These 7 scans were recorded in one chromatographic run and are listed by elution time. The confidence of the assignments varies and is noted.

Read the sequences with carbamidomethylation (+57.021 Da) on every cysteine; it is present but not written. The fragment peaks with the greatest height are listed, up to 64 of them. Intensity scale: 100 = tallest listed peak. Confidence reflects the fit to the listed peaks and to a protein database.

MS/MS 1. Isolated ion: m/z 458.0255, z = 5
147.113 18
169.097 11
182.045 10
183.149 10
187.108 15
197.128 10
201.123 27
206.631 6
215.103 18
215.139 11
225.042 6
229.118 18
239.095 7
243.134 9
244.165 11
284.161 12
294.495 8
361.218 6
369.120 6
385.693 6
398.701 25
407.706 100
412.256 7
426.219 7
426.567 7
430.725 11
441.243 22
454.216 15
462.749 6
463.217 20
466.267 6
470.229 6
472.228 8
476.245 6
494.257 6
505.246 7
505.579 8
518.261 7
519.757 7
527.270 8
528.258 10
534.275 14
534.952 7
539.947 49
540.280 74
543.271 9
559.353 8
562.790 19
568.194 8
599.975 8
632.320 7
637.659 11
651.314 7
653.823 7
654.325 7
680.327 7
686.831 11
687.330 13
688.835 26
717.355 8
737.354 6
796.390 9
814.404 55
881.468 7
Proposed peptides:
  LDM[Oxidation]NGIIHPCTHPEDKPAPK (90%)
Mods: oxidation on M3
Formula: C98H156N28O31S2
Calculated mass: 2285.0933 Da
Precursor mass error: -0.9 ppm
Protein match: 5'-3' exoribonuclease 2 (XRN2, Q9H0D6)
Taxon: Homo sapiens
What each peak is:
m/z 201.123: a2
m/z 688.835: y12++
m/z 441.243: y8++
m/z 147.113: y1
m/z 229.118: b2
m/z 637.659: y17+++
m/z 244.165: y2
m/z 505.579: y13+++ iso1
m/z 294.495: y8+++
m/z 505.246: y13+++
m/z 412.256: y4
m/z 680.327: y12-NH3++
m/z 881.468: y8
m/z 206.631: y4++

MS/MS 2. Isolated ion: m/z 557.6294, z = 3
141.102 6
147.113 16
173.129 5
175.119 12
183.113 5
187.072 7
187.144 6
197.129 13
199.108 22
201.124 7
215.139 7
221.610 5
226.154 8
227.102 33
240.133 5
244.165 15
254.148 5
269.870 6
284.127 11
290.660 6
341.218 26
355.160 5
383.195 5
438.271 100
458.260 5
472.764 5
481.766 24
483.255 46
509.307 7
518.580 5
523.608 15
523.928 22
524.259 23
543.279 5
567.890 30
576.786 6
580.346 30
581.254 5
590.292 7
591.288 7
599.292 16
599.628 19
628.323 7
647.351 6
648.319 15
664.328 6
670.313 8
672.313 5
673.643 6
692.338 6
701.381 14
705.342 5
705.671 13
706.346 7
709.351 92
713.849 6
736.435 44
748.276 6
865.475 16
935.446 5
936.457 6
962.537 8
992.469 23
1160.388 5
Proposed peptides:
  KPEGAPEPEGVAAPPPK (99%)
Mods: none
Formula: C75H119N19O24
Calculated mass: 1669.8675 Da
Precursor mass error: -0.7 ppm
Protein match: Phosphatidylinositol 3,4,5-trisphosphate 5-phosphatase 2 (INPPL1, O15357)
Taxon: Homo sapiens
What each peak is:
m/z 438.271: y4
m/z 709.351: b7
m/z 483.255: b5
m/z 736.435: y8
m/z 227.102: internal-PE
m/z 580.346: y6
m/z 341.218: y3
m/z 481.766: y10++
m/z 992.469: b10
m/z 199.108: internal-PE-CO
m/z 147.113: y1
m/z 865.475: y9
m/z 244.165: y2
m/z 962.537: y10
m/z 226.154: b2
m/z 187.072: internal-EG
m/z 509.307: y5
m/z 290.660: b6++
m/z 472.764: y10-H2O++
m/z 581.254: internal-PEGAPE
m/z 383.195: internal-PEGV
m/z 935.446: b9
m/z 355.160: internal-PEGA
m/z 240.133: internal-AAP

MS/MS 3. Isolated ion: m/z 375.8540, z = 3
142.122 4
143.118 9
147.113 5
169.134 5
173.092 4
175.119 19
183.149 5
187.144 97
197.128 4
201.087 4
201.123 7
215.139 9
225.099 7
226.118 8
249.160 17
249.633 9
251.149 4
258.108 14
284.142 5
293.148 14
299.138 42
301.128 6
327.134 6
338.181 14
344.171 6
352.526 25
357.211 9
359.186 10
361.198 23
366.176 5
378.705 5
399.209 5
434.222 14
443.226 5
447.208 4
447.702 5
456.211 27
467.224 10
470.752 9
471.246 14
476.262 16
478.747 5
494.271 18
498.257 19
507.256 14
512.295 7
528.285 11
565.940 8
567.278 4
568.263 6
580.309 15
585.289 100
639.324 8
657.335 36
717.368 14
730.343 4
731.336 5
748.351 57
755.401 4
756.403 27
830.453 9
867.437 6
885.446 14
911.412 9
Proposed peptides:
  TLYYSHWR (99%)
Mods: none
Formula: C54H72N14O13
Calculated mass: 1124.5403 Da
Precursor mass error: -0.1 ppm
Protein match: Nucleolar complex protein 2 homolog (NOC2L, Q9Y3T9)
Taxon: Homo sapiens
What each peak is:
m/z 585.289: y4
m/z 187.144: a2
m/z 748.351: y5
m/z 299.138: internal-YY-CO
m/z 456.211: y6++
m/z 361.198: y2
m/z 175.119: y1
m/z 498.257: y3
m/z 293.148: y4++
m/z 249.633: y3++
m/z 215.139: b2
m/z 911.412: y6
m/z 225.099: internal-SH
m/z 568.263: y4-NH3
m/z 344.171: y2-NH3
m/z 327.134: internal-YY
m/z 284.142: y4-H2O++
m/z 447.702: y6-NH3++
m/z 567.278: y4-H2O
m/z 730.343: y5-H2O
m/z 197.128: b2-H2O
m/z 447.208: y6-H2O++

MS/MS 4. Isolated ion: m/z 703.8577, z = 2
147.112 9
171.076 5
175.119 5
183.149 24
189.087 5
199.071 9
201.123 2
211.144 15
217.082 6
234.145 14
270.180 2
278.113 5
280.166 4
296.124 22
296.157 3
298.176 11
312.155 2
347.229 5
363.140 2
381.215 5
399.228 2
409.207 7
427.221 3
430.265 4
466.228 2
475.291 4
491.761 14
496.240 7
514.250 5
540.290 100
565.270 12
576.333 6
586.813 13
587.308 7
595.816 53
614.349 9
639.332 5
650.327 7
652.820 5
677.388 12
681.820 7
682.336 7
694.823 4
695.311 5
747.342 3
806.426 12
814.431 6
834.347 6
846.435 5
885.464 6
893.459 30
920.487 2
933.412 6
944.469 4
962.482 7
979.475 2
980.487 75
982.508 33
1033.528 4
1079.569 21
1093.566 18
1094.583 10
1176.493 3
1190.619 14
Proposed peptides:
  ESPLSSETTQLSK (99%)
Mods: none
Formula: C58H99N15O25
Calculated mass: 1405.6937 Da
Precursor mass error: +5.1 ppm
Protein match: Small ribosomal subunit protein uS17m (MRPS17, Q9Y2R5)
Taxon: Homo sapiens
What each peak is:
m/z 980.487: y9
m/z 595.816: y11++
m/z 893.459: y8
m/z 183.149: internal-PL-CO
m/z 296.124: b3-H2O
m/z 1093.566: y10
m/z 211.144: internal-PL
m/z 234.145: y2
m/z 1190.619: y11
m/z 586.813: y11-H2O++
m/z 677.388: y6
m/z 806.426: y7
m/z 298.176: internal-SPL
m/z 199.071: b2-H2O
m/z 147.112: y1
m/z 962.482: y9-H2O
m/z 496.240: b5-H2O
m/z 587.308: y11-NH3++
m/z 409.207: b4-H2O
m/z 576.333: y5
m/z 217.082: b2
m/z 514.250: b5
m/z 347.229: y3
m/z 189.087: a2
m/z 639.332: y12++
m/z 280.166: internal-SPL-H2O
m/z 475.291: y4
m/z 427.221: b4
m/z 201.123: internal-LS

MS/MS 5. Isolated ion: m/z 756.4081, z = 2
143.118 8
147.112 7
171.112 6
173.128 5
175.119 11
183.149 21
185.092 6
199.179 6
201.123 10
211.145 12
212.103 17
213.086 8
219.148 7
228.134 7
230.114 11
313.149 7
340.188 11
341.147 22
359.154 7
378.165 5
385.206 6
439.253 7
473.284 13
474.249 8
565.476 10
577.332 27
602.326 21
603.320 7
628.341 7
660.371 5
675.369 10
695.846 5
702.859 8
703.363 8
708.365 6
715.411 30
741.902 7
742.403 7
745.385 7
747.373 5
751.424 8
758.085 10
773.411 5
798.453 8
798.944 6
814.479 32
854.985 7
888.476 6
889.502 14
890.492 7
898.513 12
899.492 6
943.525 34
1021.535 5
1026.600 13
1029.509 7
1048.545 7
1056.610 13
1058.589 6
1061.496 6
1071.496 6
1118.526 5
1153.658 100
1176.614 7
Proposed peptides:
  AGTQ[Deamidated]PLEVLEAVQR (99%)
Mods: deamidation on Q4
Formula: C65H110N18O23
Calculated mass: 1510.7991 Da
Precursor mass error: +1.7 ppm
Protein match: Ubiquitin-like modifier-activating enzyme 1 (UBA1, P22314)
Taxon: Homo sapiens
What each peak is:
m/z 1153.658: y10
m/z 943.525: y8
m/z 814.479: y7
m/z 715.411: y6
m/z 577.332: y10++
m/z 341.147: b4-H2O
m/z 183.149: internal-PL-CO
m/z 602.326: y5
m/z 212.103: b3-H2O
m/z 473.284: y4
m/z 1056.610: y9
m/z 211.145: internal-PL
m/z 340.188: internal-Q[Deamidated]PL
m/z 175.119: y1
m/z 230.114: b3
m/z 143.118: internal-AV-CO
m/z 439.253: internal-PLEV
m/z 359.154: b4
m/z 228.134: internal-VQ
m/z 171.112: internal-AV

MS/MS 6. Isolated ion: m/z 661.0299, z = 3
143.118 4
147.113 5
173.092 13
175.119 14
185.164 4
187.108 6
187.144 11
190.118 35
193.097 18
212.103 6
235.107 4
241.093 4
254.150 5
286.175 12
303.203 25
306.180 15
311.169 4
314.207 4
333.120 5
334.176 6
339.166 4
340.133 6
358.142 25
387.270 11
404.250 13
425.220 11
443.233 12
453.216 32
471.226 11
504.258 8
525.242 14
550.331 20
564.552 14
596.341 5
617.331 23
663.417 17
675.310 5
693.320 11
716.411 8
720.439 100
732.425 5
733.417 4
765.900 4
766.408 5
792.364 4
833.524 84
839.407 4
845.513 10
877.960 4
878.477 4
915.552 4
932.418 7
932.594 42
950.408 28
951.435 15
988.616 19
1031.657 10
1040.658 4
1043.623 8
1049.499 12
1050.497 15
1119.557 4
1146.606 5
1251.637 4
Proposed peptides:
  FSSSQGVEQVVLGLYIVR (99%)
Mods: none
Formula: C90H145N23O27
Calculated mass: 1980.0680 Da
Precursor mass error: -0.1 ppm
Protein match: U6 snRNA-associated Sm-like protein LSm8 (LSM8, O95777)
Taxon: Homo sapiens
What each peak is:
m/z 720.439: y6
m/z 833.524: y7
m/z 932.594: y8
m/z 550.331: y4
m/z 663.417: y5
m/z 1050.497: b10 iso1
m/z 175.119: y1
m/z 1049.499: b10
m/z 693.320: b7
m/z 387.270: y3
m/z 1031.657: y9
m/z 932.418: b9-H2O
m/z 334.176: internal-GLY
m/z 675.310: b7-H2O
m/z 235.107: b2

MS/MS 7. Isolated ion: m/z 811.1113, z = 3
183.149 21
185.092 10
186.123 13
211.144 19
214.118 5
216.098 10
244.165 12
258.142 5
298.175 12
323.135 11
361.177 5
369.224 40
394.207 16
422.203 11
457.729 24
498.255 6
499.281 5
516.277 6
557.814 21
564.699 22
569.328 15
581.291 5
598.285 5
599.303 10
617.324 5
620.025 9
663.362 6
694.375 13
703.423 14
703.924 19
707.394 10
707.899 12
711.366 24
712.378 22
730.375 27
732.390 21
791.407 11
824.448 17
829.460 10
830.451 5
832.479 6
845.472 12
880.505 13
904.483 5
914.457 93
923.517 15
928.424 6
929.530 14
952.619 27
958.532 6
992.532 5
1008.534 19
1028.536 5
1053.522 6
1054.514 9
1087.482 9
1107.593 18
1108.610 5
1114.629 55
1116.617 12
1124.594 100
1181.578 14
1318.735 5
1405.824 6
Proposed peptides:
  KEEIGIVTRSHGQHQLYIPPK at M+1 (30%)
  KEEIGIVTRSHGQHQ[Deamidated]LYIPPK (10%)
  KEEIGIVTRSHGQ[Deamidated]HQLYIPPK (5%)
What each peak is (first sequence):
m/z 244.165: y2
m/z 185.092: b3-H2O++
m/z 258.142: b2
m/z 617.324: b11-NH3++

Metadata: The sample derives from Homo sapiens. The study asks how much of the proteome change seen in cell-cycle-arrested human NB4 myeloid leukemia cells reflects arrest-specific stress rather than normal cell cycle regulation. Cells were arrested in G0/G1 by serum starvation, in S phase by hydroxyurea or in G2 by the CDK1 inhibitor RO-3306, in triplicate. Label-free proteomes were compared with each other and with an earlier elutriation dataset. The sample: strain: NB4; material: cells; medium: RPMI-1640; method: label-free nanoLC-MS/MS, Q Exactive, Top10 HCD. MS2 fragmentation method: HCD.